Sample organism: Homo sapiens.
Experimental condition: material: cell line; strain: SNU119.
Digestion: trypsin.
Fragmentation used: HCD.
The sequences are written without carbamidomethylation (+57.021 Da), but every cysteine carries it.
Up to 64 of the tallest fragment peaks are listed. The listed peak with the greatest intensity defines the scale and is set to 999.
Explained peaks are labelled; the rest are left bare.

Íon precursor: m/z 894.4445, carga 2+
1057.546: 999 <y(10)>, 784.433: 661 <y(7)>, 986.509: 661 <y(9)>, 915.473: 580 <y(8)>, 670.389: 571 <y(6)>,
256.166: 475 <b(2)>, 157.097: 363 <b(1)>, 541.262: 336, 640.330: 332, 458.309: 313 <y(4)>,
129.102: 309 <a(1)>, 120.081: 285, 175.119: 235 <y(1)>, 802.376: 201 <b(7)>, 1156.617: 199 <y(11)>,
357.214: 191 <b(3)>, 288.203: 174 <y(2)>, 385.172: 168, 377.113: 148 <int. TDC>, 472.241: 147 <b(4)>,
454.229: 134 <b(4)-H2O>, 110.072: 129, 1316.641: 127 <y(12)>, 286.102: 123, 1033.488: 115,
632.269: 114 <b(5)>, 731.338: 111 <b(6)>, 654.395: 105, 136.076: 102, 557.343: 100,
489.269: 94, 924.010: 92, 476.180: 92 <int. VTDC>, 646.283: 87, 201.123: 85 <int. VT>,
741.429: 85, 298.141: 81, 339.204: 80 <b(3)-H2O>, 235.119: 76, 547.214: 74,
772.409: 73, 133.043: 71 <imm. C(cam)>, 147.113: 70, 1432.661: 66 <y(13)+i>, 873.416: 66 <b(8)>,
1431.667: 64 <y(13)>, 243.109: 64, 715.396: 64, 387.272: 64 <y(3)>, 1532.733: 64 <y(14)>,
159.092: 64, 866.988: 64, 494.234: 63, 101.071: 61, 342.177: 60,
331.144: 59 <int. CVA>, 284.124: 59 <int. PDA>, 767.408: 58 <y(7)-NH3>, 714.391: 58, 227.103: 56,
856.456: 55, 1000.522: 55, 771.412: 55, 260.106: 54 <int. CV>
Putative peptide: (carb)-LVTDCVAAMNPDAVLR (99%)
Elemental formula: C74H126N22O25S2
Theoretical neutral mass: 1786.8706 Da
Share of listed intensity explained: 70%
Bonds covered: 14 of 15
Protein: 3'(2'),5'-bisphosphate nucleotidase 1 (BPNT1, O95861)
Location: 202-217
Taxon: Homo sapiens
Neutral mass: 1786.874 Da